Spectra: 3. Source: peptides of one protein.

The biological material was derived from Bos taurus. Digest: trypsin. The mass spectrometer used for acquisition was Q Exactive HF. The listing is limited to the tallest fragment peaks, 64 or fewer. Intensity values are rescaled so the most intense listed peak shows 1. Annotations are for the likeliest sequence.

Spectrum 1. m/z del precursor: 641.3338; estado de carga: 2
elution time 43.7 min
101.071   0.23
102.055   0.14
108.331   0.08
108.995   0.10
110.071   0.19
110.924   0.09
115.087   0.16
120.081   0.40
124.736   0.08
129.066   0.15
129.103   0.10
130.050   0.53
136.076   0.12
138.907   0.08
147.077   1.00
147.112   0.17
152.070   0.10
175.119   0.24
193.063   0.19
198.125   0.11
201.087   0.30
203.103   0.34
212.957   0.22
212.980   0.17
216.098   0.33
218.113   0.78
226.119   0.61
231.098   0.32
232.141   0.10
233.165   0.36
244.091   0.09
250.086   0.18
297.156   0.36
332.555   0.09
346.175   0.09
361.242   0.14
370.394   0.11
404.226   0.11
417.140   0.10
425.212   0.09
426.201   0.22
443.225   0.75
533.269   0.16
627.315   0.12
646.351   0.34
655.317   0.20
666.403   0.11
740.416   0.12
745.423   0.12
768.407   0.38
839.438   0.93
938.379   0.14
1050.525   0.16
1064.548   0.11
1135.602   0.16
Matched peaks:
ion	m/z
y1	147.077
y2	218.113
y3	346.175
y4	443.225
b5	655.317
b6	768.407
b7	839.438
b9	1064.548
b10	1135.602
y1-H2O	129.066
y1-NH3	130.050
y2-NH3	201.087
y4-H2O	425.212
y4-NH3	426.201
a2	233.165
internal PQ-CO	198.125
internal PQ	226.119
internal APQ	297.156
immonium Q	101.071
immonium E	102.055
immonium H	110.071
immonium F	120.081
Likeliest peptide: FLQEHLAPQAQ [almost certain]

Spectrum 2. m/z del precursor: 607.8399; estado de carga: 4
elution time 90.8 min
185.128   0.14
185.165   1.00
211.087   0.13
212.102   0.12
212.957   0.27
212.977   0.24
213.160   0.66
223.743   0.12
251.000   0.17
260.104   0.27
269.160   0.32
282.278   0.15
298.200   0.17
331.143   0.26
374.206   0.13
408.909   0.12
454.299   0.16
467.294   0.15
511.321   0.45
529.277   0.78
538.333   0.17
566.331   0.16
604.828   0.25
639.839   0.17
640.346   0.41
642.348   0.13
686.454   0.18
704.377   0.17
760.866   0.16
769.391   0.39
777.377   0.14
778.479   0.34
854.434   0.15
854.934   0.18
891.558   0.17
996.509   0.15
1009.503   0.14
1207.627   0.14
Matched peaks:
ion	m/z
y2	269.160
y4	529.277
y5	642.348
y10	1207.627
y11^2	639.839
y13^2	769.391
y15^2	854.434
b2	213.160
b5	454.299
b6	511.321
b9	778.479
b10	891.558
y13-NH3^2	760.866
a2	185.165
internal LA	185.128
internal GGP	212.102
internal MQ	260.104
internal MQA	331.143
internal IPY	374.206
internal PLGIMQ	640.346
y15^2 M+1	854.934
Likeliest peptide: LVLAGGPLGIMQAVLDHTIPYLH [almost certain]

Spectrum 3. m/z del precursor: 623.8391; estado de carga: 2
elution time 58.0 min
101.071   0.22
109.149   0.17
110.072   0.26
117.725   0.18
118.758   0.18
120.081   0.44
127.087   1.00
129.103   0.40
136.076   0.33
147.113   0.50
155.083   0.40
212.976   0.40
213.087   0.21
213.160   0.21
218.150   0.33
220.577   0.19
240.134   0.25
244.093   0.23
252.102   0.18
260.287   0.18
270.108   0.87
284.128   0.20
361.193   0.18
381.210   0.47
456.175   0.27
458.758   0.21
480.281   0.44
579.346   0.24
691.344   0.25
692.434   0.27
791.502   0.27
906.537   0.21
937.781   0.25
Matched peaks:
ion	m/z
y1	147.113
y2	218.150
y3	381.210
y4	480.281
y5	579.346
y6	692.434
y7	791.502
y8	906.537
b2	155.083
b3	270.108
b5	456.175
y1-H2O	129.103
a2	127.087
internal PD	213.087
internal VL	213.160
immonium Y	136.076
Likeliest peptide: GPDADVLVVYAK [almost certain]

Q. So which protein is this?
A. Isovaleryl-CoA dehydrogenase, mitochondrial (IVD, Q3SZI8).

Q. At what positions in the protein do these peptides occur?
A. FLQEHLAPQAQ (59-69), GPDADVLVVYAK (202-213), LVLAGGPLGIMQAVLDHTIPYLH (288-310).

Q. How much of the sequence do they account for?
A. The peptides cover 46 of the 426 residues, i.e. 11%.